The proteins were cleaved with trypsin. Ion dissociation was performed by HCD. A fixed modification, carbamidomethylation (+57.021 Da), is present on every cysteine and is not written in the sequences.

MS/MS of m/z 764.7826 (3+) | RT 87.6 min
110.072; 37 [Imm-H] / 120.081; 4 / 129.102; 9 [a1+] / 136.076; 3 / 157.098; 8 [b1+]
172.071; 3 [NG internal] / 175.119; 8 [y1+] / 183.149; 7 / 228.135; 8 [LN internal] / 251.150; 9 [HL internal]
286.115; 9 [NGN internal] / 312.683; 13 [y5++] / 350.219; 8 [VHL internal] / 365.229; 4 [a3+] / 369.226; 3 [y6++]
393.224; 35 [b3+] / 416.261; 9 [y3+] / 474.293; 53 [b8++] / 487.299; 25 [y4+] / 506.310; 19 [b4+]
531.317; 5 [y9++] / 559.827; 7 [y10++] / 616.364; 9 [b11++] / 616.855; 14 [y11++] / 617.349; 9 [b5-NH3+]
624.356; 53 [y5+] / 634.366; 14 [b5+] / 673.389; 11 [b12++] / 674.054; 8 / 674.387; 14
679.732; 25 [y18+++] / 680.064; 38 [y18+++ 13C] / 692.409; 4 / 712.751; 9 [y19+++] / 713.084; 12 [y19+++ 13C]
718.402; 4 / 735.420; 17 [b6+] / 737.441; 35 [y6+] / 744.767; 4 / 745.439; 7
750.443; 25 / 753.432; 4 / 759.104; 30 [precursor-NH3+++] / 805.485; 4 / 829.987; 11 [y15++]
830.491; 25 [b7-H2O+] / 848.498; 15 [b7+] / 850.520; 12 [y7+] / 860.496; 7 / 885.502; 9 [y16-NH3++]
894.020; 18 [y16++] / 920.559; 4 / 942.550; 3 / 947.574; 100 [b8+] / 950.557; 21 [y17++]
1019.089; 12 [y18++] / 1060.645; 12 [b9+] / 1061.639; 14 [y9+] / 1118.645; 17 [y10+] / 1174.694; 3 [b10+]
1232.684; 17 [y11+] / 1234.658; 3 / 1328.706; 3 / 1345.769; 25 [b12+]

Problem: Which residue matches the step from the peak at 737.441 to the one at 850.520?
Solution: The difference is 113.079, which corresponds to leucine or isoleucine (L/I), residue mass 113.084.

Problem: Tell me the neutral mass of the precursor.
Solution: 2291.326 Da, found by subtracting 1.00728 from the m/z and multiplying the difference by 3.

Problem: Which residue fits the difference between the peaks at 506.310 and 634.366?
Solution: Measured gap 128.056 versus residue mass 128.059: a match to glutamine (Q).

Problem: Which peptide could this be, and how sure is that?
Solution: [Carbamyl]-LVHLQTLVLNGNPLLHAQLR (confident)